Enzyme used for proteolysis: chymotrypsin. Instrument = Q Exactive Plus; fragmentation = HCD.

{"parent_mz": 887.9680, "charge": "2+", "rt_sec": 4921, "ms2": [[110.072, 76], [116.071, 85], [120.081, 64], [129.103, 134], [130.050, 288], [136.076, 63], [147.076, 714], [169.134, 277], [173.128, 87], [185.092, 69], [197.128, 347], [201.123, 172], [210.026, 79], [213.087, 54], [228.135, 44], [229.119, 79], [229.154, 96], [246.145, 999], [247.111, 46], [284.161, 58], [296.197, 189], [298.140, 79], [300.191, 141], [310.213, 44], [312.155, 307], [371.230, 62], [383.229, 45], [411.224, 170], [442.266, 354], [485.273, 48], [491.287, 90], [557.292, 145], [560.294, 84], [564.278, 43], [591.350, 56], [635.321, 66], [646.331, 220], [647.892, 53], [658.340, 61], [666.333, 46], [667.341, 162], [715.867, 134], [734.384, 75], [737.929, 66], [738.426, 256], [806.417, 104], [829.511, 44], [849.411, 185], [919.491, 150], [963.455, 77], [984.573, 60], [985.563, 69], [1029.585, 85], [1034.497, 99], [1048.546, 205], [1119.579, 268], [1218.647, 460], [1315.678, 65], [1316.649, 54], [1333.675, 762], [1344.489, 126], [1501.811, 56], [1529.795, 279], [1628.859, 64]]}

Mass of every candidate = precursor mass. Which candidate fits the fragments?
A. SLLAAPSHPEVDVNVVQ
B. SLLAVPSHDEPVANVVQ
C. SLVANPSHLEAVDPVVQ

Pick C, SLVANPSHLEAVDPVVQ. Series b and y, matched ions: 6 for A, 6 for B and 19 for C.

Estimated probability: 0.99
Peak identities:
  110.072 imm(H)
  130.050 y1-NH3+
  147.076 y1+
  169.134 internal PV-CO
  173.128 a2+
  185.092 internal PS
  197.128 internal PV
  201.123 b2+
  213.087 internal DP
  228.135 y2-H2O+
  229.119 y2-NH3+
  246.145 y2+
  296.197 internal PVV
  300.191 b3+
  312.155 internal VDP
  371.230 b4+
  411.224 internal VDPV
  442.266 y4+
  485.273 b5+
  557.292 y5+
  560.294 b11++
  564.278 internal PSHLE
  658.340 b13-H2O++
  667.341 b13++
  715.867 b14++
  806.417 b8+
  919.491 b9+
  1048.546 b10+
  1119.579 b11+
  1218.647 b12+
  1316.649 b13-NH3+
  1333.675 b13+
  1501.811 a15+
  1529.795 b15+
  1628.859 b16+